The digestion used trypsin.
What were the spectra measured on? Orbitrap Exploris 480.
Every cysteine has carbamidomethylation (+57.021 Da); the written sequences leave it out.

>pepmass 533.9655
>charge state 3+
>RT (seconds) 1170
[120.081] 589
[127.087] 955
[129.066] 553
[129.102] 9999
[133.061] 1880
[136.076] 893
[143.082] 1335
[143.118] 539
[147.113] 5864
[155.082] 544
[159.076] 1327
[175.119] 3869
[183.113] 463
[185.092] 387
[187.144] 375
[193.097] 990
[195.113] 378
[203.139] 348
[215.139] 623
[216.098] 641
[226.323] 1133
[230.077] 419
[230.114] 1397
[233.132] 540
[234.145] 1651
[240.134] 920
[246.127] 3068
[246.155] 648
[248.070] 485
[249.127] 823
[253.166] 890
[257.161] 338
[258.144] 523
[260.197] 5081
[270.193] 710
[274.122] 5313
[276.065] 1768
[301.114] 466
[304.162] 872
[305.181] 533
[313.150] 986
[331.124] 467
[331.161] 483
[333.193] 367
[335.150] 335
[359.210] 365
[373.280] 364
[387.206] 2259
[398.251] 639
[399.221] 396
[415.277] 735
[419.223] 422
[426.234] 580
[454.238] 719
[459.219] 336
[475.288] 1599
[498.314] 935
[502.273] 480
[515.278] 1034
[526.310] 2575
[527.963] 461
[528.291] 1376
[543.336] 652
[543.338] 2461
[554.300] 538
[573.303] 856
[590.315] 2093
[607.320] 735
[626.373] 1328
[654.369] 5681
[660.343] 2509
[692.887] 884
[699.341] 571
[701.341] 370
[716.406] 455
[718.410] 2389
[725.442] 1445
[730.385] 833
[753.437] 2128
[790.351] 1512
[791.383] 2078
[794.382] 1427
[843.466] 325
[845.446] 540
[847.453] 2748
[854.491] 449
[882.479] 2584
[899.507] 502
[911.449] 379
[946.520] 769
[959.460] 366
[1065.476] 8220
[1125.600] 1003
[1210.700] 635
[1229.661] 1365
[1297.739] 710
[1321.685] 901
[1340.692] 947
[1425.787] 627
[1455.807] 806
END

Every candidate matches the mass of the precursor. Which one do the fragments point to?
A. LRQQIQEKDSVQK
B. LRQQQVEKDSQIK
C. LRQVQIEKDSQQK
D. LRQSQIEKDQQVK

Answer: B
Compare the matched b and y ions: 4 for A, 15 for B, 3 for C and 3 for D.

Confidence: firm, 99%
Fragment assignments: y1 +K = 147.11; y2 +I = 260.20; y4 +SQ = 475.29; y5 +D = 590.32; y6 +K = 718.41; y7 +E = 847.45; y8 +V = 946.52; b2 +LR = 270.19; b3 +Q = 398.25; b4 +Q = 526.31; b5 +Q = 654.37; b6 +V = 753.44; b7 +E = 882.48; b9 +KD = 1125.60; b11 +SQ = 1340.69; y1-H2O = 129.10; b2-NH3 = 253.17; b2-NH3 2+ = 127.09; b9-H2O 2+ = 554.30; a4 = 498.31; a5 = 626.37; a6 = 725.44; precursor-H2O 3+ = 527.96; precursor-NH3 3+ = 528.29; KDS-H2O internal = 313.15; DSQ internal = 331.12; KDS internal = 331.16; KDSQ internal = 459.22